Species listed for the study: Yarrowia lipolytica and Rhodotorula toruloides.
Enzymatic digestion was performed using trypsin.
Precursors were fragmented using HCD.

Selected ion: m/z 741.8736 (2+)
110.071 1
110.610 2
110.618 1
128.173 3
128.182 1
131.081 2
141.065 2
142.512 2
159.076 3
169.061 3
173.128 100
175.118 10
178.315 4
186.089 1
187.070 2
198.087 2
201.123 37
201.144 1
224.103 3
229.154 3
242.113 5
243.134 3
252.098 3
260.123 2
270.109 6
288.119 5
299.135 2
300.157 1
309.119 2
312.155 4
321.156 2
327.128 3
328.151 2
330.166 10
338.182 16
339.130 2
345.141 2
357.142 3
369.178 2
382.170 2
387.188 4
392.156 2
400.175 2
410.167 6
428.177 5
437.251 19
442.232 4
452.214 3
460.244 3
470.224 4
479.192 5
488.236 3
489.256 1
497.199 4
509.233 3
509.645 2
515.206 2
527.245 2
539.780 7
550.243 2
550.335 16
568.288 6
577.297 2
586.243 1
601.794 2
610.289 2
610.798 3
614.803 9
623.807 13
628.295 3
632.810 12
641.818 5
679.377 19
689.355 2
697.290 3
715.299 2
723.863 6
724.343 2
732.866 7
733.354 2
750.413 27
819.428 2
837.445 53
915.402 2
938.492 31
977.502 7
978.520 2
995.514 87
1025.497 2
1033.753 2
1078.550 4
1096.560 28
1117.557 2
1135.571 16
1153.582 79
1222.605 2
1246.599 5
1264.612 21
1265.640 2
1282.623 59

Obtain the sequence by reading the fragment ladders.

The 2+ precursor ion, m/z 741.8736, has neutral mass 1481.733 Da.

Series: y; read from: C-terminus; start: water plus a proton (19.018):
y1 175.118: +156.100 = R
y2 338.182: +163.064 = Y
y3 437.251: +99.069 = V
y4 550.335: +113.084 = L/I
y5 679.377: +129.042 = E
y6 750.413: +71.036 = A
y7 837.445: +87.032 = S
y8 938.492: +101.047 = T
y9 995.514: +57.022 = G
y10 1096.560: +101.046 = T
y11 1153.582: +57.022 = G
y12 1282.623: +129.041 = E
The whole peptide (MH+) lies 200.12 above the last y ion, matching maybe L/I + S, or T + V; order not shown

b series, N-terminal residue first, counted from a proton (1.007):
b2 201.123: +200.116 = maybe L/I + S, or T + V; order not shown
b3 330.166: +129.043 = E
b4 387.188: +57.022 = G
b5 488.236: +101.048 = T

Reading, N- to C-terminus: [200.116]EGTGTSAELVYR (unresolved stretches are given as masses). Each L may be isoleucine.

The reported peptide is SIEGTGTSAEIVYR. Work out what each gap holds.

Gap 200.116 -> SI (200.116)
Calculated mass 1481.736 Da; observed 1481.733 Da.

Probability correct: 0.99
Annotated peaks: internal GT-CO (131.081); internal GT-H2O (141.065); internal GT (159.076); internal EG-H2O (169.061); a2 (173.128); y1 (175.118); internal EG (187.070); b2 (201.123); internal TGT-H2O (242.113); internal IE (243.134); internal TGT (260.123); internal EGT-H2O (270.109); internal EGT (288.119); internal IEG (300.157); b3-H2O (312.155); y2-NH3 (321.156); b3 (330.166); y2 (338.182); internal EGTG (345.141); b4-H2O (369.178); b4 (387.188); y3 (437.251); b5-H2O (470.224); b5 (488.236); y9-H2O++ (489.256); b6-H2O (527.245); y10-H2O++ (539.780); y4 (550.335); y11-H2O++ (568.288); y11++ (577.297); b7-H2O (628.295); y12-H2O++ (632.810); y12++ (641.818); y5 (679.377); y13-H2O++ (689.355); precursor-H2O++ (732.866); precursor-NH3++ (733.354); y6 (750.413); y7-H2O (819.428); y7 (837.445); b10-H2O (915.402); y8 (938.492); y9-H2O (977.502); y9 (995.514); y10-H2O (1078.550); y10 (1096.560); y11-H2O (1135.571); y11 (1153.582); y12-H2O (1264.612); y12 (1282.623)